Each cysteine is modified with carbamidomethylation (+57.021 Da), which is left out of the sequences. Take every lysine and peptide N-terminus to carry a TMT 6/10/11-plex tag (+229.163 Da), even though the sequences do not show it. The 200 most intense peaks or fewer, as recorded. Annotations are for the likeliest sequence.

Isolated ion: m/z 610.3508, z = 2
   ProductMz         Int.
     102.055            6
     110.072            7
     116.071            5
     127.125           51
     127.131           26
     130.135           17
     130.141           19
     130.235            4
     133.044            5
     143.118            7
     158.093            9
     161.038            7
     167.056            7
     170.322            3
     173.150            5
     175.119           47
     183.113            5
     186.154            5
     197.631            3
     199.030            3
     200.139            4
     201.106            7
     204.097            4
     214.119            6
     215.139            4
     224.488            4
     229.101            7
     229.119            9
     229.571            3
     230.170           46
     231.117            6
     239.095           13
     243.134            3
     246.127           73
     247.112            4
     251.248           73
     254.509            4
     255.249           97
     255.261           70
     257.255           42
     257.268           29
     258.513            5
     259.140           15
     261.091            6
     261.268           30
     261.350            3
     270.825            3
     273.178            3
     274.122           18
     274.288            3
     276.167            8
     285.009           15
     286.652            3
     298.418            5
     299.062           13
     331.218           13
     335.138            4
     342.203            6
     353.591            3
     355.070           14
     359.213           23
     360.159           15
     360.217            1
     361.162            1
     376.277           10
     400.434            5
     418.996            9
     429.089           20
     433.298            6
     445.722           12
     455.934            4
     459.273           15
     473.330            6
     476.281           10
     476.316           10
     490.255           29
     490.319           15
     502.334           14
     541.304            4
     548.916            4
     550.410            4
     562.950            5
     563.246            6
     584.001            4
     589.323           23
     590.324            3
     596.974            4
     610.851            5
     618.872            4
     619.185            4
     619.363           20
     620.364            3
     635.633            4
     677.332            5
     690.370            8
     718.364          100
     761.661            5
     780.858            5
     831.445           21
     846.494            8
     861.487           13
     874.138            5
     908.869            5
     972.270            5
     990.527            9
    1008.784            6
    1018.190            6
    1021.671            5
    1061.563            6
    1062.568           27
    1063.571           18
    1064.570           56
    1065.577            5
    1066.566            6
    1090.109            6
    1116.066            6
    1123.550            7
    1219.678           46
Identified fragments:
175.119,y(1) +R
276.167,y(2) +T
502.334,y(4) +II
861.487,y(7) +MVE
359.213,b(1) +E
490.255,b(2) +M
589.323,b(3) +V
718.364,b(4) +E
831.445,b(5) +I
158.093,y(1)-NH3
259.140,y(2)-NH3
331.218,a(1)
690.370,a(4)
342.203,internal VEI
360.159,internal MVE
102.055,imm(E)
230.170,tag ion
127.125,reporter
127.131,reporter
130.135,reporter
130.141,reporter
360.217,b(1) M+1
361.162,internal MVE M+1
590.324,b(3) M+1
Top candidate: EMVEIITR (firm, 99%)
PTMs: only the fixed ones; Chemical formula: C50[13C]4H95N12[15N]O16S; Precursor mass error: +2.1 ppm; Cleavages seen: 7 of 7; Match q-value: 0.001; Protein: Mitochondrial-processing peptidase subunit alpha (A0A3Q2DGG2); Location: 376-383; Species: Cyprinodon variegatus

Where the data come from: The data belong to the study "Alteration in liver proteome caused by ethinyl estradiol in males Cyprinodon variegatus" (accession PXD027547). Sample from Cyprinodon variegatus. Recorded for this sample: run type: fraction series; material: liver; sex: male; TMT mix: 5 ethinyl estradiol 100 ng/L pools and 5 solvent control (DMSO) pools; time: 7 days exposure. The digesting enzyme was trypsin. The mass spectrometer used for acquisition was LTQ Orbitrap Elite.